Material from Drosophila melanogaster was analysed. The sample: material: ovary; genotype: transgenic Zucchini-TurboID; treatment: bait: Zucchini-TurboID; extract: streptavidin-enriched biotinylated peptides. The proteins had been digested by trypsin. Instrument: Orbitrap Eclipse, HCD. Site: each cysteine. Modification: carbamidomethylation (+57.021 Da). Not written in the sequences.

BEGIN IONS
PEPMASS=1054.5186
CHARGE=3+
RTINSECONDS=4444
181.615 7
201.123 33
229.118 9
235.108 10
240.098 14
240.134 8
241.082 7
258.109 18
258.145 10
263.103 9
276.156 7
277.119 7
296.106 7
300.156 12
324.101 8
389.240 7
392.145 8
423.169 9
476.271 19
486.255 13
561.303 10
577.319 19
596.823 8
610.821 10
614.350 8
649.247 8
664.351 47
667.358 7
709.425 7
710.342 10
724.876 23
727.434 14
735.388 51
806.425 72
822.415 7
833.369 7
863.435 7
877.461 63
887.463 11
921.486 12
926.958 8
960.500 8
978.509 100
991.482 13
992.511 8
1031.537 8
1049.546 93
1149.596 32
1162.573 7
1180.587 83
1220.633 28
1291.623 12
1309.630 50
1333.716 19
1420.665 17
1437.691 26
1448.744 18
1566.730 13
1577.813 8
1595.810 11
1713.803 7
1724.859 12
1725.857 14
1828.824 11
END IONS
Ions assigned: 276.156 [y(2)+] | 389.240 [y(3)+] | 476.271 [y(4)+] | 577.319 [y(5)+] | 664.351 [y(6)+] | 735.388 [y(7)+] | 806.425 [y(8)+] | 877.461 [y(9)+] | 978.509 [y(10)+] | 1049.546 [y(11)+] | 1180.587 [y(12)+] | 1309.630 [y(13)+] | 1437.691 [y(14)+] | 1566.730 [y(15)+] | 1713.803 [y(16)+] | 1828.824 [y(17)+] | 229.118 [b(2)+] | 486.255 [b(4)+] | 614.350 [b(5)+] | 727.434 [b(6)+] | 887.463 [b(7)+] | 1149.596 [b(9)+] | 1220.633 [b(10)+] | 610.821 [b(10)++] | 1333.716 [b(11)+] | 667.358 [b(11)++] | 1448.744 [b(12)+] | 724.876 [b(12)++] | 1595.810 [b(13)+] | 1724.859 [b(14)+] | 926.958 [b(15)++] | 991.482 [b(16)++] | 258.145 [y(2)-H2O+] | 960.500 [y(10)-H2O+] | 1031.537 [y(11)-H2O+] | 1162.573 [y(12)-H2O+] | 1291.623 [y(13)-H2O+] | 1420.665 [y(14)-NH3+] | 710.342 [y(14)-H2O++] | 709.425 [b(6)-H2O+] | 1577.813 [b(13)-H2O+] | 201.123 [a(2)+] | 235.108 [internal-DF-CO] | 240.098 [internal-EQ-H2O] | 258.109 [internal-EQ] | 263.103 [internal-DF] | 277.119 [internal-FE] | 296.106 [internal-CY-CO] | 300.156 [internal-ALD] | 324.101 [internal-CY] | 392.145 [internal-DFE] | 423.169 [internal-CYV] | 1725.857 [b(14)+ isotope]
Potential peptides: {"DIKEKLCYVALDFEQEMATAAASTSLEK": 0.99}
Formula: C137H221N33O48S2
Calculated mass: 3160.5308 Da
Error: +1.0 ppm
Backbone bonds with an ion: 23 of 27
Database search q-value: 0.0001
Measured neutral mass: 3160.534 Da
Residues whose order the peaks leave open: D1-I2, K3-E4, Y8-V9, E27-K28